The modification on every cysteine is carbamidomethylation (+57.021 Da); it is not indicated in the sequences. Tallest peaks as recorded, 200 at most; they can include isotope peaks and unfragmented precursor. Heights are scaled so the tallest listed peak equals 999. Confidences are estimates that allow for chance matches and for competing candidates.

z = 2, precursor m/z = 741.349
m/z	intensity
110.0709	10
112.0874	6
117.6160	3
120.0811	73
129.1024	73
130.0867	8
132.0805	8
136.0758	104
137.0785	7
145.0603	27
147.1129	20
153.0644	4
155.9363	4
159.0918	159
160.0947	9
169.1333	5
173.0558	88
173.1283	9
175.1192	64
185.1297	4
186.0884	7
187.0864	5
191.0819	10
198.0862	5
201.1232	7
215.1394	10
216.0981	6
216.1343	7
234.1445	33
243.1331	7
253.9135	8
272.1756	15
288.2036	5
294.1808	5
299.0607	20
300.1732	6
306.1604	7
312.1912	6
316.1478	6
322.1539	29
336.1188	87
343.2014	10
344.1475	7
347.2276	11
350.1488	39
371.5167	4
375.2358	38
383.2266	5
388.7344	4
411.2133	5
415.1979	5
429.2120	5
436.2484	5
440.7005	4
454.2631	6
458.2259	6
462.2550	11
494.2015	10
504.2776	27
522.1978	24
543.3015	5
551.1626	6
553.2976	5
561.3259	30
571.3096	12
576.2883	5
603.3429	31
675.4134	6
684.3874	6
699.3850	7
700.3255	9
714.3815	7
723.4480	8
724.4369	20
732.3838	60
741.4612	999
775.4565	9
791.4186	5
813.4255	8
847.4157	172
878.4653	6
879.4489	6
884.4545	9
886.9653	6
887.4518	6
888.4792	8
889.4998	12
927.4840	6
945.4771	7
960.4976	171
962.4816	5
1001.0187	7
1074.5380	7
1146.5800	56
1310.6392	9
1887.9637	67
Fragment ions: y1 +R (175.1192), y2 +L (288.2036), y3 +S (375.2358), y4 +E (504.2776), y5 +V (603.3429), y6 +E (732.3838), y7 +D (847.4157), y8 +L (960.4976), y9 +W (1146.5800), b1 +(carb)-E (173.0558), b2 +Y (336.1188), b3 +W (522.1978), y6-H2O (714.3815), a1 (145.0603), a3 (494.2015), int. SL-CO (173.1283), int. SL (201.1232), int. WL-CO (272.1756), int. WL (300.1732), int. VES (316.1478), int. YW-CO (322.1539), int. DEV (344.1475), int. YW (350.1488), int. WLD (415.1979), immonium R-NH3 (112.0874), immonium Y (136.0758), immonium W (159.0918), immonium Y M+1 (137.0785), immonium W M+1 (160.0947)
Candidates:
  (carb)-EYWLDEVESLR [strong, 90%]
Modified residues: carbamylation on the N-terminus
Formula: C66H96N16O23
Calculated mass: 1480.6834 Da
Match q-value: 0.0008
From protein: phosphoenolpyruvate carboxykinase (GTP) (NEMVEDRAFT_v1g166171, A7S417)
Protein positions: 587-597
Organism: Nematostella vectensis
Stretches of unproven order: none

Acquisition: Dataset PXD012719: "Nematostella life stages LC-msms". The sample was obtained from Nematostella vectensis. The enzyme used for digestion was trypsin. The instrument in this experiment was Q Exactive. Fragment peaks have been charge-reduced to 1+ wherever their charge could be determined.